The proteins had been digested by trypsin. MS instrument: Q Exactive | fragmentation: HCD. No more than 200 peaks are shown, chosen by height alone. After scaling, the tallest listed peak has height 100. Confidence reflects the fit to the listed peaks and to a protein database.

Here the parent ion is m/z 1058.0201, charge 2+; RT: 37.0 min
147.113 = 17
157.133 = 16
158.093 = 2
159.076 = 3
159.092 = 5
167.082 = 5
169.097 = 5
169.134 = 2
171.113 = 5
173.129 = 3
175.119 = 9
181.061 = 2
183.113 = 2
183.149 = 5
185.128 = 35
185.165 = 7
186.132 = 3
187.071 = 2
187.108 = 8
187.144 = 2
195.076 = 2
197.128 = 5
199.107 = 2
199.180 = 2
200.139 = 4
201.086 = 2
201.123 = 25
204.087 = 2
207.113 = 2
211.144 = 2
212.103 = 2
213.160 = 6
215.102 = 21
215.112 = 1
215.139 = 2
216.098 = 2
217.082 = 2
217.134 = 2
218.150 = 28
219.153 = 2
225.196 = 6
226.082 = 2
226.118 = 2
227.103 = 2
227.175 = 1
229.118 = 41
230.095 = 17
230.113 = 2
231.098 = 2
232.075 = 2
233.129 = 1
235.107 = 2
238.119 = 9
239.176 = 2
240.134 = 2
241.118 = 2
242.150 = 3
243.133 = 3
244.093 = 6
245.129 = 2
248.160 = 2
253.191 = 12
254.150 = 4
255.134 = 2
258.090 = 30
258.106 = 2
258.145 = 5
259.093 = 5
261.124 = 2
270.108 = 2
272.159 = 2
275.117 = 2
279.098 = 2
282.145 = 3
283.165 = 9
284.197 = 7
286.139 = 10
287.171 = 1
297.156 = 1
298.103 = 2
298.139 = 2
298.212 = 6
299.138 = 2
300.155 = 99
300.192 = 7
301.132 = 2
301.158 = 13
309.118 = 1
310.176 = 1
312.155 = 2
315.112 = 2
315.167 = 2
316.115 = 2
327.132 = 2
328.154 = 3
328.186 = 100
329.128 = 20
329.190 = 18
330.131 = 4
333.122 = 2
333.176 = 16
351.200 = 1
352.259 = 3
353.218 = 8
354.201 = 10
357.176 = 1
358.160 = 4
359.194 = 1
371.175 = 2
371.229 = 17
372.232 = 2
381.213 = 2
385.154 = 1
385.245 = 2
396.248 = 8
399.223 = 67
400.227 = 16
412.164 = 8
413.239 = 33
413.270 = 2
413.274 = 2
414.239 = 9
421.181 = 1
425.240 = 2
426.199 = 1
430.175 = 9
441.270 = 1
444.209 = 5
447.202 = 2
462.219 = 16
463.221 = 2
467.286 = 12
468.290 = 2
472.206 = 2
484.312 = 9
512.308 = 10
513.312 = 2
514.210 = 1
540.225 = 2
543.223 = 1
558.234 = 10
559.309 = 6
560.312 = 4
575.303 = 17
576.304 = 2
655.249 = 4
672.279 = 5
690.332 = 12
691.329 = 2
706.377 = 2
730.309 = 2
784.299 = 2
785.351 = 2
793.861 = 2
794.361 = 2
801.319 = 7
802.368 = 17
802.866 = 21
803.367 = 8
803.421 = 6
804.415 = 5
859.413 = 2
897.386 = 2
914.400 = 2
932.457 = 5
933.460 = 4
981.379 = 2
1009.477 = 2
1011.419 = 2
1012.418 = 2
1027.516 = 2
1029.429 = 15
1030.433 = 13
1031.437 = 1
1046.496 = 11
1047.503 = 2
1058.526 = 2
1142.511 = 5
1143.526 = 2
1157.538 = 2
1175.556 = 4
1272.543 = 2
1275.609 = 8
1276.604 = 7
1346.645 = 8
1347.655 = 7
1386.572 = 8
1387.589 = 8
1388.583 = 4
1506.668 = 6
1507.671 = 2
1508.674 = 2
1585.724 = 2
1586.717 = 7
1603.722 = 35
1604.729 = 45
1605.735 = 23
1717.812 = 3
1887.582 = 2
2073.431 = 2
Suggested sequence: VDLALPC[Carbamidomethyl]ATQNELDLEDAK
Estimated confidence: 50%
Competing matches: VDLALPC[Carbamidomethyl]ATQNELDIEDAK (confidence 50%)
Leucine and isoleucine cannot be told apart here.
Precursor neutral mass: 2114.026 Da
Identified fragments under the best match: 147.11: y1, 218.15: y2, 333.18: y3, 462.22: y4, 575.30: y5, 690.33: y6, 803.42: y7, 932.46: y8, 1046.50: y9, 1275.61: y11, 1346.65: y12, 1506.67: y13, 1603.72: y14, 802.37: y14^2+, 215.10: b2, 328.19: b3, 399.22: b4, 512.31: b5, 200.14: y2-H2O, 201.12: y2-NH3, 315.17: y3-H2O, 444.21: y4-H2O, 1157.54: y10-NH3, 1585.72: y14-H2O, 310.18: b3-H2O, 381.21: b4-H2O, 187.11: a2, 300.19: a3, 371.23: a4, 484.31: a5, 298.10: int EDA-H2O, 298.21: int LAL, 300.16: int DLA, 315.11: int C[Carbamidomethyl]AT-H2O, 316.12: int EDA, 329.13: int PC[Carbamidomethyl]A, 333.12: int C[Carbamidomethyl]AT, 357.18: int NEL, 358.16: int ELD, 371.18: int LPC[Carbamidomethyl], 413.24: int DLAL, 430.18: int PC[Carbamidomethyl]AT, 472.21: int NELD, 558.23: int PC[Carbamidomethyl]ATQ, 672.28: int PC[Carbamidomethyl]ATQN, 219.15: y2 13C, 301.16: int DLA 13C, 329.19: b3 13C, 330.13: int PC[Carbamidomethyl]A 13C, 372.23: a4 13C, 400.23: b4 13C, 414.24: int DLAL 13C, 463.22: y4 13C, 513.31: b5 13C, 576.30: y5 13C, 691.33: y6 13C, 802.87: y14^2+ 13C, 803.37: y14^2+ 13C2, 933.46: y8 13C, 1047.50: y9 13C, 1276.60: y11 13C, 1347.66: y12 13C, 1507.67: y13 13C, 1508.67: y13 13C2, 1604.73: y14 13C, 1605.74: y14 13C2